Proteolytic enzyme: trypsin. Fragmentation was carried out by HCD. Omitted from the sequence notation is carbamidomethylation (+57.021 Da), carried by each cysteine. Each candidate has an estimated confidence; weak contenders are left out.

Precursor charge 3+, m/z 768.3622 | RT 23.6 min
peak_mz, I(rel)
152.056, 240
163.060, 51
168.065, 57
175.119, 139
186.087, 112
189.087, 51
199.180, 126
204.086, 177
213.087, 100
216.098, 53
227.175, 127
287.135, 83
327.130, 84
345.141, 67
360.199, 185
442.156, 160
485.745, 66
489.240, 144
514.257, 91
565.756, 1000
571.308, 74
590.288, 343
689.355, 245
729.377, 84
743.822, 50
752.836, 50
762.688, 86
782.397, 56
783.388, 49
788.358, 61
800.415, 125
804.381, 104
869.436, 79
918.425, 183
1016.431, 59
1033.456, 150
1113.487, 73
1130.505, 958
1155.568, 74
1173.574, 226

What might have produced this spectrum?
ILTNESAASTGQPDNDVTEGQR (confidence 0.99)

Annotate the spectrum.
175.119 [y1+], 186.087 [int(GQ)], 189.087 [int(ST)], 199.180 [a2+], 213.087 [int(PD)], 216.098 [int(TN)], 227.175 [b2+], 287.135 [y5-NH3++], 327.130 [int(PDN)], 345.141 [int(TNE)], 360.199 [y3+], 442.156 [int(PDND)], 489.240 [y4+], 565.756 [y10++], 571.308 [b5+], 590.288 [y5+], 689.355 [y6+], 729.377 [b7+], 743.822 [y14-NH3++], 762.688 [parent-NH3+++], 782.397 [b8-H2O+], 783.388 [b8-NH3+], 800.415 [b8+], 804.381 [y7+], 869.436 [b9-H2O+], 918.425 [y8+], 1016.431 [y9-NH3+], 1033.456 [y9+], 1113.487 [y10-NH3+], 1130.505 [y10+], 1155.568 [b12-H2O+], 1173.574 [b12+]

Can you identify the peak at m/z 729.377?
m/z 729.377 is assigned as b7+, that is, the first 7 residues (ILTNESA), charge 1+.

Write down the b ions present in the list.
b2, b5, b7, b8 and b12.

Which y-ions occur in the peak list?
y1, y3, y4, y5, y6, y7, y8, y9 and y10.

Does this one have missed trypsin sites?
Missed sites: 0.